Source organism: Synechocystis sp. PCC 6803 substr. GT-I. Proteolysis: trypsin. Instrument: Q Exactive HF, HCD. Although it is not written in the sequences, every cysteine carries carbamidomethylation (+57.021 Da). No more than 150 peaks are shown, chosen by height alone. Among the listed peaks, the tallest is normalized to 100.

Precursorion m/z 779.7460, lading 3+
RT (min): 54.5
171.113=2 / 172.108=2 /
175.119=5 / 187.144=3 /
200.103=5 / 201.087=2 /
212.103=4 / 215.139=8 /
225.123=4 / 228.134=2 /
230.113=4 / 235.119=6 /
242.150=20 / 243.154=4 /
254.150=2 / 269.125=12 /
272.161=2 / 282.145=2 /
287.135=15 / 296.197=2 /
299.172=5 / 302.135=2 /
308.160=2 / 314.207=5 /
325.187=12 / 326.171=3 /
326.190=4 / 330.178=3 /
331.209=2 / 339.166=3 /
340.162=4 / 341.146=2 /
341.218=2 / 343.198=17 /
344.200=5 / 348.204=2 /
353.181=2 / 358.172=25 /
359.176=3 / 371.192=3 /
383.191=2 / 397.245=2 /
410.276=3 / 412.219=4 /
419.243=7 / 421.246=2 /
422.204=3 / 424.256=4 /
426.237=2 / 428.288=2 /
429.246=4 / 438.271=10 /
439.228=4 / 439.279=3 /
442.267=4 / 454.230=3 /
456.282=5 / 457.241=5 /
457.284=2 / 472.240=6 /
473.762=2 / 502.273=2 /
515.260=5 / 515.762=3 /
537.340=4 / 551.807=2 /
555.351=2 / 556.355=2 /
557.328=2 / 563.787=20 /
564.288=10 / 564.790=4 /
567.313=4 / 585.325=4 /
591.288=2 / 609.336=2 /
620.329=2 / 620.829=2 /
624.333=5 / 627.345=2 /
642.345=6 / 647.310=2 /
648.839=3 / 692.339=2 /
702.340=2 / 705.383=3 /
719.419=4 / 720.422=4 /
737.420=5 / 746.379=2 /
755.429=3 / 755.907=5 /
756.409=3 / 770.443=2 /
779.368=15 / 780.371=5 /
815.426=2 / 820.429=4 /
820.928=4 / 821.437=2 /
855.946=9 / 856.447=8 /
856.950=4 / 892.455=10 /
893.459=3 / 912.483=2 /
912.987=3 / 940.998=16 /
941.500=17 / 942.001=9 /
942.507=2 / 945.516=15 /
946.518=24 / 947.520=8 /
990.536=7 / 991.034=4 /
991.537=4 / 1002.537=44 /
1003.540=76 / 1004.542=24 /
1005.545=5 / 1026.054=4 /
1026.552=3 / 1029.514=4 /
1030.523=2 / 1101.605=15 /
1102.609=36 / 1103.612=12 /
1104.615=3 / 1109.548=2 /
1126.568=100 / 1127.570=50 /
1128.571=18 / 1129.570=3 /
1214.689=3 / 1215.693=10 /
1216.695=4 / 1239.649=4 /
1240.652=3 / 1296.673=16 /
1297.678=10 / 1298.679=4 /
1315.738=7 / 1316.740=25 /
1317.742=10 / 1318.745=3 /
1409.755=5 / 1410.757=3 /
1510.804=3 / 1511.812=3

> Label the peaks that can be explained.
175.12 (y1), 419.24 (y3), 591.29 (y5), 692.34 (y6), 892.46 (y8), 1029.51 (y9), 515.26 (y9 2+), 1126.57 (y10), 563.79 (y10 2+), 1239.65 (y11), 620.33 (y11 2+), 1296.67 (y12), 648.84 (y12 2+), 1409.76 (y13), 705.38 (y13 2+), 1510.80 (y14), 755.91 (y14 2+), 820.43 (y15 2+), 855.95 (y16 2+), 912.48 (y17 2+), 941.00 (y18 2+), 990.54 (y19 2+), 1026.05 (y20 2+), 287.14 (b3), 358.17 (b4), 457.24 (b5), 627.35 (b7), 1109.55 (y10-NH3), 269.13 (b3-H2O), 340.16 (b4-H2O), 341.15 (b4-NH3), 439.23 (b5-H2O), 609.34 (b7-H2O), 330.18 (a4), 429.25 (a5), 228.13 (AVG internal), 254.15 (TLG-H2O internal), 272.16 (TLG internal), 299.17 (QAV internal), 302.14 (AET internal), 341.22 (AVGL internal), 348.20 (IPH internal), 371.19 (GLAE internal), 359.18 (b4 iso1), 515.76 (y9 2+ iso1), 564.29 (y10 2+ iso1), 564.79 (y10 2+ iso2), 620.83 (y11 2+ iso1), 756.41 (y14 2+ iso1), 820.93 (y15 2+ iso1), 821.44 (y15 2+ iso2), 856.45 (y16 2+ iso1), 856.95 (y16 2+ iso2), 893.46 (y8 iso1), 912.99 (y17 2+ iso1), 941.50 (y18 2+ iso1), 942.00 (y18 2+ iso2), 942.51 (y18 2+ iso3), 991.03 (y19 2+ iso1), 991.54 (y19 2+ iso2), 1026.55 (y20 2+ iso1), 1030.52 (y9 iso1), 1127.57 (y10 iso1), 1128.57 (y10 iso2), 1129.57 (y10 iso3), 1240.65 (y11 iso1), 1297.68 (y12 iso1), 1298.68 (y12 iso2), 1410.76 (y13 iso1), 1511.81 (y14 iso1)

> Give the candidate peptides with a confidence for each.
- GTQAVGLAETLGIPHISTGDMLR (confidence 99%)
Likely interfering peptide: LQTLVGPEGFALGVR (2+), giving 242.15 (b2), 331.21 (y3), 343.20 (b3), 456.28 (b4), 555.35 (b5), 719.42 (y7), 945.52 (y9), 1002.54 (y10), 1101.61 (y11), 1214.69 (y12), 1315.74 (y13)